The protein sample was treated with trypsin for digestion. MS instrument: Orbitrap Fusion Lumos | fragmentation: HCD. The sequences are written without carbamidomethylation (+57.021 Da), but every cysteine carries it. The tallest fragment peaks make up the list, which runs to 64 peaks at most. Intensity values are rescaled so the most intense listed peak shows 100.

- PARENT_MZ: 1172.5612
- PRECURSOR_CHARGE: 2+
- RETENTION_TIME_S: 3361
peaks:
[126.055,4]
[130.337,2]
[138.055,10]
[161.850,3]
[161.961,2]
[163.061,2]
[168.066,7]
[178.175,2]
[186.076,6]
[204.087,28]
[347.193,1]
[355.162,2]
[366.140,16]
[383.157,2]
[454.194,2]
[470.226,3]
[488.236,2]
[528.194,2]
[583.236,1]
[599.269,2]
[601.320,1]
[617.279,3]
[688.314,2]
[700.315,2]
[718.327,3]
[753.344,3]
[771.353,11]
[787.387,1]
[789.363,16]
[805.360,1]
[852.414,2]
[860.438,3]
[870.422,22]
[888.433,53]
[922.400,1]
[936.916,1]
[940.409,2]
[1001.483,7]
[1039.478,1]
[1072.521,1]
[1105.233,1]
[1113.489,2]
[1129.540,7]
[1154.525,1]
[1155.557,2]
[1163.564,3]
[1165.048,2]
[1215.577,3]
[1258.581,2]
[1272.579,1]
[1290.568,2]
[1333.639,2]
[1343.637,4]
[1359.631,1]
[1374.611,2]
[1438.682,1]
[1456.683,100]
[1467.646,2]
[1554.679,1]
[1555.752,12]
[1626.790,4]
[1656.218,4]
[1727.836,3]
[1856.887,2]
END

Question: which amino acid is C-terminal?
That is lysine (K).

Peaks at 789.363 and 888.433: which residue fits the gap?
With a residue mass of 99.068, valine (V) matches the gap of 99.070.

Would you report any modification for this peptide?
No modification to report.

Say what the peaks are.
347.193,y3 +AEK
805.360,y7
1001.483,y9 +PV
1072.521,y10 +A
1129.540,y11 +G
1258.581,y12 +E
1359.631,y13 +T
1456.683,y14 +P
1555.752,y15 +V
1626.790,y16 +A
1727.836,y17 +T
1856.887,y18 +E
488.236,b5
617.279,b6 +E
718.327,b7 +T
789.363,b8 +A
888.433,b9 +V
1215.577,b12 +PTE
1343.637,b14 +GA
1438.682,y14-H2O
470.226,b5-H2O
599.269,b6-H2O
700.315,b7-H2O
771.353,b8-H2O
870.422,b9-H2O
860.438,a9
355.162,internal EGAP

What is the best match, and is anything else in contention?
TGETVETAVPTEGAPVEEAEAEK
Confidence: 0.99
Other possibilities: n/a

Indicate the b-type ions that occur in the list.
b5, b6, b7, b8, b9, b12 and b14.